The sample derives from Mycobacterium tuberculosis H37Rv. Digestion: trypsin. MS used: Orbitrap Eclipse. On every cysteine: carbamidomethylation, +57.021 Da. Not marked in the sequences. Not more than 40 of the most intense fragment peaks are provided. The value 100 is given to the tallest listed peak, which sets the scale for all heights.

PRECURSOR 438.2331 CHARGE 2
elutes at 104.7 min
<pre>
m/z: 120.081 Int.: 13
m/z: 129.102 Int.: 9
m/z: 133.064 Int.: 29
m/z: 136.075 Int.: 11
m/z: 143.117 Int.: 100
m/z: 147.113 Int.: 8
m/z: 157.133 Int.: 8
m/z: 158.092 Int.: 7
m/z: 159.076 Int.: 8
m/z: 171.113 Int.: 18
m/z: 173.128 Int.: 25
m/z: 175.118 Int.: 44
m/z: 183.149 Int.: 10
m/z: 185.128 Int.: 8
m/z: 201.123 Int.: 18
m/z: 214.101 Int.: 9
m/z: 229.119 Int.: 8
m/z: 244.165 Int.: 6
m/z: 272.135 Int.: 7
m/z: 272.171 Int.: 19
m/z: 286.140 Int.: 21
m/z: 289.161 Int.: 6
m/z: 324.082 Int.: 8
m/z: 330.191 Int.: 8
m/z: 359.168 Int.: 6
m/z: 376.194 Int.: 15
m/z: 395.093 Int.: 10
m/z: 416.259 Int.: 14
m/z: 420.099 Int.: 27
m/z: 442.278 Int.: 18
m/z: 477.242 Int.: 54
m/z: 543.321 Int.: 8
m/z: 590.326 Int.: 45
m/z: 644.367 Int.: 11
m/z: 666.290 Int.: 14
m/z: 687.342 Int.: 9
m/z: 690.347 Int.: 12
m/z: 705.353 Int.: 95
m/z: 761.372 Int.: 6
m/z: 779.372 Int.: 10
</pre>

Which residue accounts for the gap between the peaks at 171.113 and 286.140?
The observed gap, 115.027, agrees with the residue mass of aspartate (D), 115.027.

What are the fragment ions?
143.117 (a2) | 158.092 (y1-17) | 171.113 (b2) | 175.118 (y1) | 201.123 (internal-ID-28) | 229.119 (internal-ID) | 272.135 (y2-17) | 286.140 (b3) | 289.161 (y2) | 359.168 (y3-17) | 376.194 (y3) | 477.242 (y4) | 590.326 (y5) | 687.342 (y6-18) | 705.353 (y6)

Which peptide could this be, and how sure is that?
{"GIDLTSNR": "very high, 99%"}